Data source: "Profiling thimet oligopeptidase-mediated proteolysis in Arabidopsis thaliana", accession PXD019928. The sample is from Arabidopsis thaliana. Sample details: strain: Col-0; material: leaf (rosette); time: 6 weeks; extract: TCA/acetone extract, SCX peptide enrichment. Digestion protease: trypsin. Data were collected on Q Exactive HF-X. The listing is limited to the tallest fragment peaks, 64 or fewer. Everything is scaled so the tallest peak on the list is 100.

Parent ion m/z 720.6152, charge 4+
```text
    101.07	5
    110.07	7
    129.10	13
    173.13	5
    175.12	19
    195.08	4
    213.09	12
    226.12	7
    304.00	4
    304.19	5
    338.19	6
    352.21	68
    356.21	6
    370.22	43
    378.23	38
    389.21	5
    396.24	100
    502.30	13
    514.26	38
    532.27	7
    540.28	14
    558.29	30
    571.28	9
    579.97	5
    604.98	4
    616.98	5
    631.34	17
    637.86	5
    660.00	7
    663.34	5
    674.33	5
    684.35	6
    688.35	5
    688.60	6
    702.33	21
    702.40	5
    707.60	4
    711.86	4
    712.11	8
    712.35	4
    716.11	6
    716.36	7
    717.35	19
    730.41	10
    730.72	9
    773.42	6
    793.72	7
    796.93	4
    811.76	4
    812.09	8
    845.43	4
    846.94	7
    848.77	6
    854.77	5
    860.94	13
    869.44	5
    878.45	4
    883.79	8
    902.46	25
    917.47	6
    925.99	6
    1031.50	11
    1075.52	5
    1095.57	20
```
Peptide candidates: {"[+42.0106]-STSEDKPEIISRVVHQEGDVEIVDR": "fairly confident, 95%"}
Mods: acetylation on the N-terminus | Formula: C121H199N35O46 | Theoretical neutral mass: 2878.4308 Da | Intensity explained: 38% | Cleavages seen: 17 of 24
Fragment annotation: y1 +R 175.12, y3 +VD 389.21, y4 +I 502.30, y5 +E 631.34, y6 +V 730.41, y7 +D 845.43, y8 +G 902.46, y9 +E 1031.50, y15++ 869.44, y15+++ 579.97, y16++ +I 925.99, y19++ +PEI 1095.57, y19+++ 730.72, y20+++ +K 773.42, y21+++ +D 811.76, y22+++ +E 854.77, y23+++ +S 883.79, y24+++ +T 917.47, y24++++ 688.35, b15++ 860.94, b16+++ +Q 616.98, b17+++ +E 660.00, b19++ +GD 1075.52, b19+++ 717.35, y10-H2O++ 571.28, b2-H2O 213.09, b12-H2O++ 684.35, precursor-H2O++++ 716.11, precursor-NH3++++ 716.36, imm Q 101.07, imm H 110.07, y24++++ M+1 688.60, y21+++ M+1 812.09